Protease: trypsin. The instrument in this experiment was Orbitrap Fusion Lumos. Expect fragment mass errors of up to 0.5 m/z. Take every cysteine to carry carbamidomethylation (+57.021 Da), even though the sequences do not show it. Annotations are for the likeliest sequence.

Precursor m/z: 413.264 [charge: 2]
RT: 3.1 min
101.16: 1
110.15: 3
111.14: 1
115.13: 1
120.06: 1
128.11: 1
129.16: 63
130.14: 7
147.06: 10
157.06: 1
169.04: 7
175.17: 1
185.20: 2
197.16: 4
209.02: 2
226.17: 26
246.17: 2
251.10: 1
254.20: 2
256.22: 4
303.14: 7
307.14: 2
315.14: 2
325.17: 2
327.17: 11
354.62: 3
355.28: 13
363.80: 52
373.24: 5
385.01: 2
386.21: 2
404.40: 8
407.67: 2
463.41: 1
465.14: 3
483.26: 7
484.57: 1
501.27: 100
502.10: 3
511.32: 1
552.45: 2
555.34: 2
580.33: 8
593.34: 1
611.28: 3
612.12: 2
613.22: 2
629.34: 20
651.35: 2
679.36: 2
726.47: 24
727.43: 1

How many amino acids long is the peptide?
Number of residues: 8.

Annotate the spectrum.
147.06 (y1+ +K), 246.17 (y2+ +V), 303.14 (y3+ +G), 501.27 (y5+ +PT), 629.34 (y6+ +K), 315.14 (y6++), 726.47 (y7+ +P), 363.80 (y7++), 197.16 (b2+ +VP), 325.17 (b3+ +K), 580.33 (b6+ +PTG), 679.36 (b7+ +V), 129.16 (y1-H2O+), 483.26 (y5-H2O+), 611.28 (y6-H2O+), 169.04 (a2+), 502.10 (y5+ isotope), 727.43 (y7+ isotope)

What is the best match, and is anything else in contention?
VPKPTGVK
Posterior probability: 99%

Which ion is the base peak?
m/z 501.27 is assigned as y5+, that is, the last 5 residues (PTGVK), charge 1+.

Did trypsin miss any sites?
No.

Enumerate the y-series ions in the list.
y1, y2, y3, y5, y6 and y7.